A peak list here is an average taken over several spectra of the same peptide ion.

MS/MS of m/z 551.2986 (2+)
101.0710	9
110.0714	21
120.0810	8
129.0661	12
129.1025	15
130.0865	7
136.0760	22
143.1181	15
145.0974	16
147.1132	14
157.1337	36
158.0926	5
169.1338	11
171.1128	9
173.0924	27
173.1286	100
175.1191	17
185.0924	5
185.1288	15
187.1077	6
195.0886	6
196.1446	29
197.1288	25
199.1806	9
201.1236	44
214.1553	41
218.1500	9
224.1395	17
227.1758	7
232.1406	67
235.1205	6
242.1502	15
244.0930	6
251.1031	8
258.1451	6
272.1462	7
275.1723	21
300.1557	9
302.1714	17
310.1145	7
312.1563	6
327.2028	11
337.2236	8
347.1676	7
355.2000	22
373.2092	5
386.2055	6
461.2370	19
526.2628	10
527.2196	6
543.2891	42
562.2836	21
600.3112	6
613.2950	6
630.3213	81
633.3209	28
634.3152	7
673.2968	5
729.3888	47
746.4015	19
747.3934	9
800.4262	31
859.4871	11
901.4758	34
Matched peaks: y1 (175.1191), y2 (232.1406), y3 (347.1676), y5 (543.2891), y5^2 (272.1462), y6 (630.3213), y7 (729.3888), y8 (800.4262), y9 (901.4758), b2 (201.1236), b3 (302.1714), b4 (373.2092), y1-17 (158.0926), y5-17 (526.2628), y6-17 (613.2950), b4-18 (355.2000), a2 (173.1286), int. AV-28 (143.1181), int. TA-28 (145.0974), int. PV-28 (169.1338), int. AV (171.1128), int. TA (173.0924), int. SP (185.0924), int. VS (187.1077), int. PV (197.1288), int. AVS (258.1451), int. PVD (312.1563)
Candidate: SLTAVSPVDGR
Conf.: 0.99
Modified residues: none | From protein: Adenylosuccinate lyase (purB, P0AB89) | Protein positions: 5-15 | Residues whose order the peaks leave open: S1-L2, P7-V8

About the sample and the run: The analysed material came from Escherichia coli. Fragmentation | HCD.